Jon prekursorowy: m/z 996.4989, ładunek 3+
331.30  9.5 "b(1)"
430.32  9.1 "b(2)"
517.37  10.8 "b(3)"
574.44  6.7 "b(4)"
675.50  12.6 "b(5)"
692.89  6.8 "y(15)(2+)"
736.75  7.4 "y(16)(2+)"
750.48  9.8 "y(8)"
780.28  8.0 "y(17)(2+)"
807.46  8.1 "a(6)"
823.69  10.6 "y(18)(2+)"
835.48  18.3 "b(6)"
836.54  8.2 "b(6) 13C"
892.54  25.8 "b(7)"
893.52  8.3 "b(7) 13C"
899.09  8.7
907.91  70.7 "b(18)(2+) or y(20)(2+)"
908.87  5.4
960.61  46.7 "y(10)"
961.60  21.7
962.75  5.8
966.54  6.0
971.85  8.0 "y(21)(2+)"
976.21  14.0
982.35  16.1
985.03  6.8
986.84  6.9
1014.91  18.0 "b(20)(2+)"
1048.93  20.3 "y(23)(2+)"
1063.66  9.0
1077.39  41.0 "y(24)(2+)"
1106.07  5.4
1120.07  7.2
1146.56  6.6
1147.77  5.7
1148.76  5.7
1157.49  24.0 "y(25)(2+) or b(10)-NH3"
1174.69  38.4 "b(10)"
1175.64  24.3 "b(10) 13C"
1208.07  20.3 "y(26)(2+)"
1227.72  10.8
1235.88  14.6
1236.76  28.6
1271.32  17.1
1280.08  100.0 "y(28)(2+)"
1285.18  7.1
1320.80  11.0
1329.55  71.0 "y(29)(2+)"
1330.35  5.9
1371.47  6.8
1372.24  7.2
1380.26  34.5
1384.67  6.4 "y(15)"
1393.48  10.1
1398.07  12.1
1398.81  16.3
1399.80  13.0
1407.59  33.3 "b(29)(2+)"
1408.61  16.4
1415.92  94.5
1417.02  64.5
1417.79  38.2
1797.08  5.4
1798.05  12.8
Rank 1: [TMT6plex]-TVSGTC[Carbamidomethyl]GPGQPASSSGGPGRPISGSVSSAR
Probability: 0.99
Molecular formula: C118[13C]4H204N39[15N]O45S
Explained intensity: 55%
Bonds covered: 16 of 29
Protein match: Protein SPT2 homolog (SPTY2D1, Q68D10)
Position in protein: 428-457
Observed mass: 2986.475 Da
Order not fixed by the main ion series: P8-G9, P11-A12, G16-R20, P21-I22, S23-A29

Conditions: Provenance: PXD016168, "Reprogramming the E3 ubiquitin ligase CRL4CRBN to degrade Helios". Sample from Homo sapiens. Digestion of the proteins employed trypsin. The mass spectrometer used was Orbitrap Fusion Lumos, with CID as the fragmentation method. The fragment scans are low resolution (about ±0.5 m/z).